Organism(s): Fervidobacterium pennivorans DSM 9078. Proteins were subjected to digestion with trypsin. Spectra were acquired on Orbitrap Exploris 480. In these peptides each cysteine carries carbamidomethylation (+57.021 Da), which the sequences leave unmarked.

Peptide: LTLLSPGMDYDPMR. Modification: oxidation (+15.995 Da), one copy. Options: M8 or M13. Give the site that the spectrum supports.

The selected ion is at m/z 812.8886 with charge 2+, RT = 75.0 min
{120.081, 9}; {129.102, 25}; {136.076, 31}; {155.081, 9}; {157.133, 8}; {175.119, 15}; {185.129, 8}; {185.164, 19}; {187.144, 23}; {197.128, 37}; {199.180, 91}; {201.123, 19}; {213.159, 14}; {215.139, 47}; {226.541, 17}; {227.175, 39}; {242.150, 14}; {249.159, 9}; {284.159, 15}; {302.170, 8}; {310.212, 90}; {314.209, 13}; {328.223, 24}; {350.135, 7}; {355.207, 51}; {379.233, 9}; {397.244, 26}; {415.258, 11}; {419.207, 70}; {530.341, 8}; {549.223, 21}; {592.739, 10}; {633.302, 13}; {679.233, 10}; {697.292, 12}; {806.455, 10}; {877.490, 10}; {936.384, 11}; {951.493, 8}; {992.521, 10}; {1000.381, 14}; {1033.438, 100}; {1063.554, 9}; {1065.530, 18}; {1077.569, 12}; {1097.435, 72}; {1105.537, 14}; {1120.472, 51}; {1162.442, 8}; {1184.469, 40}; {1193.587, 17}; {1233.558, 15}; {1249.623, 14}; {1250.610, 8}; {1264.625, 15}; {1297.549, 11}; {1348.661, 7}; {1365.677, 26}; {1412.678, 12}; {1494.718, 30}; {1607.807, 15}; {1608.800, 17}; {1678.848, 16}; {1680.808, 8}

The modification must be on M13, not on M8, to fit y3 at 419.207 and y5 at 697.292. M13 bears the modification, and the peptide is LTLLSPGMDYDPM[Oxidation]R.

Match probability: 98%
Peaks accounted for: 136.076 imm(Y); 175.119 y1; 187.144 a2; 197.128 b2-H2O; 215.139 b2; 310.212 b3-H2O; 314.209 internal LLS; 328.223 b3; 355.207 y3-CH4SO; 419.207 y3; 549.223 y9 2+; 592.739 y10 2+; 633.302 y5-CH4SO; 679.233 internal PGMDYD; 697.292 y5; 936.384 y8-CH4SO; 1000.381 y8; 1033.438 y9-CH4SO; 1097.435 y9; 1120.472 y10-CH4SO; 1184.469 y10; 1233.558 y11-CH4SO; 1297.549 y11